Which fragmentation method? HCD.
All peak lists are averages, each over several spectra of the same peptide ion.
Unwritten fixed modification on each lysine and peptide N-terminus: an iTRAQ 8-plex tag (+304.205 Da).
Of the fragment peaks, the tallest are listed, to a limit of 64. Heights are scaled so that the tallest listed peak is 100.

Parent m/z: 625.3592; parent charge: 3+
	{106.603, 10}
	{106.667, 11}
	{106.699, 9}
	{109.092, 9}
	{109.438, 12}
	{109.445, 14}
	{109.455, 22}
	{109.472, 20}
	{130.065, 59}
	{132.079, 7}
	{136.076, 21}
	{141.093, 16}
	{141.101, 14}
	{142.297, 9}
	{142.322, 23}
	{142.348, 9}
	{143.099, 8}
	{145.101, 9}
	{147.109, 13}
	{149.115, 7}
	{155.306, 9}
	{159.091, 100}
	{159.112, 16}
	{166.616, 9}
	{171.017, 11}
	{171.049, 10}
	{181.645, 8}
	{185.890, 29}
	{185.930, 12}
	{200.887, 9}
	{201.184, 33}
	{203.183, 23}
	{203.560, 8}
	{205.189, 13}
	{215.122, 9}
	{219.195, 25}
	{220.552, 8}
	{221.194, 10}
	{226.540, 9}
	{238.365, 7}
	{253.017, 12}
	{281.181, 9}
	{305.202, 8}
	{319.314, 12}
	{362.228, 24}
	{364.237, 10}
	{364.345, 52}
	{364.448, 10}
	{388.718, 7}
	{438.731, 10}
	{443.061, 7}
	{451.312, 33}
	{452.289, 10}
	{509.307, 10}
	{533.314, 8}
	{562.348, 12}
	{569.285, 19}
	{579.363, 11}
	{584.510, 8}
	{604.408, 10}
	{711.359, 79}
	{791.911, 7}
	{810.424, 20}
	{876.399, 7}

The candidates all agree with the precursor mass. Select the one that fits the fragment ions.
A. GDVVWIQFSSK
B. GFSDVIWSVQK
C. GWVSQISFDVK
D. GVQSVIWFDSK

Answer: B (GFSDVIWSVQK).

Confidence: confident
Peak identities:
- 451.312: y1
- 579.363: y2
- 362.228: b1
- 509.307: b2
- 711.359: b4
- 810.424: b5
- 562.348: y2-NH3
- 159.091: imm W